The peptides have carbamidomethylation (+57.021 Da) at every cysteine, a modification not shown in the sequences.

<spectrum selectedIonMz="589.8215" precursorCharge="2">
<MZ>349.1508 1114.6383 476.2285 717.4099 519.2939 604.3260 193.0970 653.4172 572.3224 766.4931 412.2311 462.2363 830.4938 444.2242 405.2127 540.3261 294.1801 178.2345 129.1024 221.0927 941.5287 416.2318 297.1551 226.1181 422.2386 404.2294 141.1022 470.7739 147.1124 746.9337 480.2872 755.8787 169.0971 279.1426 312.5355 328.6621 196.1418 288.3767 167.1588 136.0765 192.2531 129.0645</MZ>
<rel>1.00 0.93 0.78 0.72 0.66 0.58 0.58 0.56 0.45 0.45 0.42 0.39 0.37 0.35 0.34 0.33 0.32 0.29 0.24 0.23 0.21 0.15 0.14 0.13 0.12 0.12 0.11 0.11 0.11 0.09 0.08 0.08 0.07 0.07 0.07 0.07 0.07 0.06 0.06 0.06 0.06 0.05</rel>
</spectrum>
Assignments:
Imm-Y	136.08
a2	193.10
b2	221.09
b3	349.15
YQL internal	405.21
y4-CH4SO	412.23
b4-H2O	444.22
b4	462.24
y4	476.23
y5-CH4SO	540.33
y5	604.33
y6	717.41
y7-CH4SO	766.49
y7	830.49
y8-NH3	941.53
Interpretation: GYQLLKPM(ox)GR (0.99)
Elemental formula: C52H87N15O14S; Calculated mass: 1177.6278 Da; Backbone bonds with an ion: 5 of 9; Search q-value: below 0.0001; Precursor neutral mass: 1177.628 Da; Order taken from the database: G1-Y2, P7-R10

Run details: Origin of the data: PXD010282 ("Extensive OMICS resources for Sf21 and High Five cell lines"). Species in the dataset: Spodoptera frugiperda and Trichoplusia ni. Sample details: strain: High Five; material: cells; extract: tryptic peptides, high pH reversed-phase prefractionated; method: MaxQuant Andromeda peak list, HCD FTMS. The proteins underwent trypsin digestion. The software merged each recognised isotope cluster into one peak at charge 1.